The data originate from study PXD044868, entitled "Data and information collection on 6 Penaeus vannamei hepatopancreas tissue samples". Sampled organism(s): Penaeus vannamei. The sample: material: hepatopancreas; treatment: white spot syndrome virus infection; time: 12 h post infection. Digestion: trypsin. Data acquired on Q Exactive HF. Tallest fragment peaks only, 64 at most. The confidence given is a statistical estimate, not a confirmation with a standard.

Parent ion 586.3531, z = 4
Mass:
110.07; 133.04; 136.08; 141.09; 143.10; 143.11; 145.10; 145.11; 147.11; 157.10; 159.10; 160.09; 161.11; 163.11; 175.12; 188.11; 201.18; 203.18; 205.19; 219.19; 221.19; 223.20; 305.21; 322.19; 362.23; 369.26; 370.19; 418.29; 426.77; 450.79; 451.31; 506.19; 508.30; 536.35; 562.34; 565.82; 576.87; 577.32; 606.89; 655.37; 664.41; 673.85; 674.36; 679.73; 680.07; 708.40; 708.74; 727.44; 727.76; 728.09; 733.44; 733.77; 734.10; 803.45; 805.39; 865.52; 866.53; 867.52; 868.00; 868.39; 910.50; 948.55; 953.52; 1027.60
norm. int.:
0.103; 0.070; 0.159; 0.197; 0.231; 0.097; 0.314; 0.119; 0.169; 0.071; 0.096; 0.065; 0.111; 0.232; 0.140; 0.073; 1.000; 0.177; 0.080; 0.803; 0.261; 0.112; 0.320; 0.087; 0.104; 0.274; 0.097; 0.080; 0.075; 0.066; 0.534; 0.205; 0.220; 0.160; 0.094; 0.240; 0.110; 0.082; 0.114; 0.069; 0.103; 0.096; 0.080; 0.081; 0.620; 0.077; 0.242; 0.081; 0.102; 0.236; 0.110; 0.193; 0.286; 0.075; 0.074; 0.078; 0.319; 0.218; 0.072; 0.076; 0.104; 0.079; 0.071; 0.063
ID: [iTRAQ8plex]-K[iTRAQ8plex]YDDSEIK[iTRAQ8plex]K[iTRAQ8plex]
Confidence: high
PTMs: an iTRAQ 8-plex tag on the N-terminus, an iTRAQ 8-plex tag on K1, an iTRAQ 8-plex tag on K8 and an iTRAQ 8-plex tag on K9 | Formula: C77[13C]28H176N24[15N]4O30 | Theoretical neutral mass: 2341.3928 Da | Matched intensity: 20% | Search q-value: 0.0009 | Measured neutral mass: 2341.383 Da
Peak labels: 451.31 y1, 606.89 y5 2+, 664.41 y6 2+, 803.45 y8 2+, 369.26 b1 2+, 450.79 b2 2+, 508.30 b3 2+, 565.82 b4 2+, 673.85 b6 2+, 136.08 immonium Y, 305.21 tag ion